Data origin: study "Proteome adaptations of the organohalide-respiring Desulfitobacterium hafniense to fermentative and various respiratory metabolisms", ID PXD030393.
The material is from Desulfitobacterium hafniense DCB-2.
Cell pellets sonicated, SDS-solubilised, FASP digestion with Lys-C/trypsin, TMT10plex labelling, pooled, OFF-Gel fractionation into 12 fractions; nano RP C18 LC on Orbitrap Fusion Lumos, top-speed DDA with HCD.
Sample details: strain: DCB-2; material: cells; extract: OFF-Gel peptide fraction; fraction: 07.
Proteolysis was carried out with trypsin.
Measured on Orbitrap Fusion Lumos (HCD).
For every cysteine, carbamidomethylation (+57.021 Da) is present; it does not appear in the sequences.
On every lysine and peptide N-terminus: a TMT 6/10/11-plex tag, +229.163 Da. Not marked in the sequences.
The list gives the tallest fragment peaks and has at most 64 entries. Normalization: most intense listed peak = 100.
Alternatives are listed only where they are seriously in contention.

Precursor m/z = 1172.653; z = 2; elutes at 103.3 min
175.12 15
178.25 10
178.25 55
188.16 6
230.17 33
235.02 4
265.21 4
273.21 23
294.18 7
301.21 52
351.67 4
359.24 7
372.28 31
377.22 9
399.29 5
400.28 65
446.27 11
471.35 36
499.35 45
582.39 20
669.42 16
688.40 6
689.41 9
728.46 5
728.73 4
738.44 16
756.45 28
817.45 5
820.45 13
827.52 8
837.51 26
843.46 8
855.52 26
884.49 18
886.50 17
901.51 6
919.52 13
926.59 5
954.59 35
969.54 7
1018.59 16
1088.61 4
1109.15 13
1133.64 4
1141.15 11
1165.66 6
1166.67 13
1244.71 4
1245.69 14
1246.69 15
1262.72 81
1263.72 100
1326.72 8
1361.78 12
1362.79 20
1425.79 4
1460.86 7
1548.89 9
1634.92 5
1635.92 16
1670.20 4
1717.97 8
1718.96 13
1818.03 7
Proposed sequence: AVVM[Oxidation]SSVVPPVM[Oxidation]PTLESLAR (0.99)
Molecular formula: C100[13C]4H179N24[15N]O31S2
Monoisotopic mass: 2343.2745 Da
Source protein: Type III pantothenate kinase (coaX, B8FZE5)
Residues: 59-78
Neutral mass: 2343.291 Da
Annotated peaks:
- 175.12: y1
- 359.24: y3
- 446.27: y4
- 688.40: y6
- 886.50: y8
- 1326.72: y12
- 1425.79: y13
- 301.21: b1
- 400.28: b2
- 499.35: b3
- 820.45: b6
- 919.52: b7
- 1018.59: b8
- 969.54: y9-CH4SO
- 1165.66: y11-CH4SO
- 1262.72: y12-CH4SO
- 1361.78: y13-CH4SO
- 1460.86: y14-CH4SO
- 1634.92: y16-CH4SO
- 582.39: b4-CH4SO
- 669.42: b5-CH4SO
- 756.45: b6-CH4SO
- 855.52: b7-CH4SO
- 901.51: b7-H2O
- 954.59: b8-CH4SO
- 273.21: a1
- 372.28: a2
- 471.35: a3
- 294.18: internal VPP
- 230.17: cleaved tag
- 1263.72: y12-CH4SO M+1
- 1362.79: y13-CH4SO M+1